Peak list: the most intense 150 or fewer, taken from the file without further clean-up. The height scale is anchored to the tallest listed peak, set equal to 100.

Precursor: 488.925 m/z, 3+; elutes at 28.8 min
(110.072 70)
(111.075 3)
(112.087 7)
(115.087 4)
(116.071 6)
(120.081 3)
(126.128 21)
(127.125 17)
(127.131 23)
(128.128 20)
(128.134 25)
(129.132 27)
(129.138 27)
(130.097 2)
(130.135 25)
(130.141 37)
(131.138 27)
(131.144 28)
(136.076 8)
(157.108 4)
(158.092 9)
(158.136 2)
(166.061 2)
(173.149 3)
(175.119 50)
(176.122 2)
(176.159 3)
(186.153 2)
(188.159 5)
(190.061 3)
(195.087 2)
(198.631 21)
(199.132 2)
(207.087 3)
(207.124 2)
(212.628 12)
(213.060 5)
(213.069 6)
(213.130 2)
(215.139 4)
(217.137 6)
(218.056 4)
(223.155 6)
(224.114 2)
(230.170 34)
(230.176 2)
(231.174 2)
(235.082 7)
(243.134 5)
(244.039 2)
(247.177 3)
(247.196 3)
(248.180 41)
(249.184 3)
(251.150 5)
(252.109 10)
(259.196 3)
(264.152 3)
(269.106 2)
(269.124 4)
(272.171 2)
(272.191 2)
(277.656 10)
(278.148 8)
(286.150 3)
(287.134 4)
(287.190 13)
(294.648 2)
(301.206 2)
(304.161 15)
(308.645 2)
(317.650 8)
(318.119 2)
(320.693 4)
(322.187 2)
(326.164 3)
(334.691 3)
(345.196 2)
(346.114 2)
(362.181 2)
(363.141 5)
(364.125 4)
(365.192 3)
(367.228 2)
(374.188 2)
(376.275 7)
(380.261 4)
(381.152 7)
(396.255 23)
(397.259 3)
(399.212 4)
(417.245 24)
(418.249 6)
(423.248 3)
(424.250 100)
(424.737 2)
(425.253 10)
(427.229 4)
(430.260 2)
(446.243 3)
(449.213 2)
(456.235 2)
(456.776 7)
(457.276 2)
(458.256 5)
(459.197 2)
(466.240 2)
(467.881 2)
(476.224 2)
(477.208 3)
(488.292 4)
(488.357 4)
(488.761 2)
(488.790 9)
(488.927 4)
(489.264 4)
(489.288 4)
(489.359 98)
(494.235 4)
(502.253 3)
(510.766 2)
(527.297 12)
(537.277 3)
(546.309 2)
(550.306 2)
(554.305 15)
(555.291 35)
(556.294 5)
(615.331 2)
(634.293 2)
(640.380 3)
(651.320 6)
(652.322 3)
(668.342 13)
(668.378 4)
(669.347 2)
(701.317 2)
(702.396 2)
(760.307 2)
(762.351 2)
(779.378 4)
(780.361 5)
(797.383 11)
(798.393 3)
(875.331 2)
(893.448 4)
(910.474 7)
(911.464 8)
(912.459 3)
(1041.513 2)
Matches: {"[TMT6plex]-GHMLENHIER": "near certain"}
Molecular formula: C59[13C]4H102N19[15N]O18S
Explained intensity: 69%
Cleavages seen: 9 of 9
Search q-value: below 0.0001
Protein: Inter-alpha-trypsin inhibitor heavy chain H1 (ITIH1, A0A9L0S1S1)
Position in protein: 554-563
Observed mass: 1463.753 Da
Order not shown by the fragments: none
What each peak is: 110.07 -> Imm-H | 111.08 -> Imm-H 13C | 112.09 -> Imm-R-NH3 | 126.13 -> tag reporter | 127.13 -> tag reporter | 127.13 -> tag reporter | 128.13 -> tag reporter | 128.13 -> tag reporter | 129.13 -> tag reporter | 129.14 -> tag reporter | 130.14 -> tag reporter | 130.14 -> tag reporter | 131.14 -> tag reporter | 131.14 -> tag reporter | 157.11 -> y1-H2O | 158.09 -> y1-NH3 | 175.12 -> y1 | 176.12 -> y1 13C | 212.63 -> b2^2 | 213.13 -> b2^2 13C | 215.14 -> internal-LE-CO | 223.16 -> internal-HI-CO | 224.11 -> internal-NH-CO | 230.17 -> cleaved tag | 231.17 -> cleaved tag 13C | 243.13 -> internal-LE | 251.15 -> internal-HI | 252.11 -> internal-NH | 259.20 -> a1 | 269.11 -> internal-HM | 277.66 -> y4^2 | 278.15 -> b3^2 | 286.15 -> y2-H2O | 287.13 -> y2-NH3 | 287.19 -> b1 | 304.16 -> y2 | 326.16 -> y5-NH3^2 | 334.69 -> b4^2 | 363.14 -> internal-ENH-H2O | 365.19 -> internal-NHI | 381.15 -> internal-ENH | 396.26 -> a2 | 397.26 -> a2 13C | 399.21 -> b5^2 | 417.25 -> y3 | 418.25 -> y3 13C | 424.25 -> b2 | 425.25 -> b2 13C | 456.24 -> b6^2 | 488.93 -> parent^3 | 489.26 -> parent^3 13C | 494.24 -> internal-LENH | 527.30 -> a3 | 537.28 -> b3-H2O | 554.31 -> y4 | 555.29 -> b3 | 556.29 -> b3 13C | 640.38 -> a4 | 651.32 -> y5-NH3 | 652.32 -> y5-NH3 13C | 668.34 -> y5 | 668.38 -> b4 | 669.35 -> y5 13C | 779.38 -> y6-H2O | 780.36 -> y6-NH3 | 797.38 -> y6 | 798.39 -> y6 13C | 893.45 -> b6-H2O | 910.47 -> y7 | 911.46 -> b6 | 1041.51 -> y8

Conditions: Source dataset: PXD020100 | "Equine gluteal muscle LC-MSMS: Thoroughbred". The sample originates from Equus caballus. Snap-frozen gluteus medius lysed in RIPA with protease inhibitors, FASP trypsin digestion, TMT11 labelling, fractionation, 125 min PepMap RSLC nanoLC, Q Exactive HF-X, top-20 HCD (120k MS1, 45k MS2). Sample conditions: strain: Thoroughbred; material: gluteus medius muscle; mixed groups: 5 RER-susceptible and 5 control horses in one TMT11 multiplex. Enzyme used for proteolysis: trypsin.